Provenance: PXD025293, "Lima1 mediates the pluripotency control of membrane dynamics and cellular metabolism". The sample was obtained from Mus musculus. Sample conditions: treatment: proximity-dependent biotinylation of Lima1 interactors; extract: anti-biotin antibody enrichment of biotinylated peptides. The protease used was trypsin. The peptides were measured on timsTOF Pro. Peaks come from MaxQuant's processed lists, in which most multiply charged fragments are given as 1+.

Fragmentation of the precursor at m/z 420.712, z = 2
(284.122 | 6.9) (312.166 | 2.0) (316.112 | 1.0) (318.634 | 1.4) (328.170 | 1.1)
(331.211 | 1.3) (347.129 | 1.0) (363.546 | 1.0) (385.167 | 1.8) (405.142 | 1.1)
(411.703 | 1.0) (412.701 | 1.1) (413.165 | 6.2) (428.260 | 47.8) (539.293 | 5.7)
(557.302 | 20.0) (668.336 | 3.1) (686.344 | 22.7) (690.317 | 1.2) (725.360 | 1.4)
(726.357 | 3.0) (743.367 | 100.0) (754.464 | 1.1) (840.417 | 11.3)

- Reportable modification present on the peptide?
  No, there is none to report.

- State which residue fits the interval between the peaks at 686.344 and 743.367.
  The spacing comes out at 57.023. That corresponds to glycine (G), residue mass 57.021.

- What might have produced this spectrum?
  PGEEPVGR
Reliability: 99%

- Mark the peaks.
  284.12	b3
316.11	internal GEE
331.21	y3
411.70	parent-H2O²⁺
413.17	b4
428.26	y4
539.29	y5-H2O
557.30	y5
668.34	y6-H2O
686.34	y6
725.36	y7-H2O
743.37	y7
840.42	parent

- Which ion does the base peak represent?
  Ion: y7. m/z: 743.367. Corresponds to the last 7 residues (GEEPVGR), charge 1+.

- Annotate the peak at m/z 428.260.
  m/z 428.260 = y4; the last 4 residues (PVGR), charge 1+.

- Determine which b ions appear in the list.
  b3 and b4.